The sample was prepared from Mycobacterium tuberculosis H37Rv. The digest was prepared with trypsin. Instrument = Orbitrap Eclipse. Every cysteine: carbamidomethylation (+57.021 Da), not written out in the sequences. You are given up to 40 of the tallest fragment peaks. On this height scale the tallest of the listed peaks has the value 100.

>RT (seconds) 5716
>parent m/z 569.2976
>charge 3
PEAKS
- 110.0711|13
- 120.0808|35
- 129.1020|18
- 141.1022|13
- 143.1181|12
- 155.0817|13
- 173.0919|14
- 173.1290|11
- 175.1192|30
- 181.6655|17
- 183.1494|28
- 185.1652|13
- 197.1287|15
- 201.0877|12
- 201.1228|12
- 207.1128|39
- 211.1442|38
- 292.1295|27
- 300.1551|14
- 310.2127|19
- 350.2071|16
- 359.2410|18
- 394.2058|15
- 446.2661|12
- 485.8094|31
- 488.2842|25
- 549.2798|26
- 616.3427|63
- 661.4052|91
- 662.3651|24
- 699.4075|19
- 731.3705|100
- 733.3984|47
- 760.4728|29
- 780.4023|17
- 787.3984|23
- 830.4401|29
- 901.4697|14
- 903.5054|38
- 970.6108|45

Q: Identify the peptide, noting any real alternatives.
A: LSGFEVATAVDGAEALR [almost certain]

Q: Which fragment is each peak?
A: 120.0808 (immonium F), 173.1290 (a2), 175.1192 (y1), 201.1228 (b2), 292.1295 (int SGF), 300.1551 (int EVA), 359.2410 (y3), 488.2842 (y4), 616.3427 (y6), 731.3705 (y7), 787.3984 (b8-H2O), 830.4401 (y8), 901.4697 (y9)

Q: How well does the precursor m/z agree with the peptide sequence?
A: The error is +1.6 ppm relative to the theoretical m/z of 569.2967.

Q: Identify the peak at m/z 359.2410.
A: Ion y3 is the peak at m/z 359.2410: the last 3 residues (ALR), charge 1+.

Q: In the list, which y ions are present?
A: y1, y3, y4, y6, y7, y8 and y9.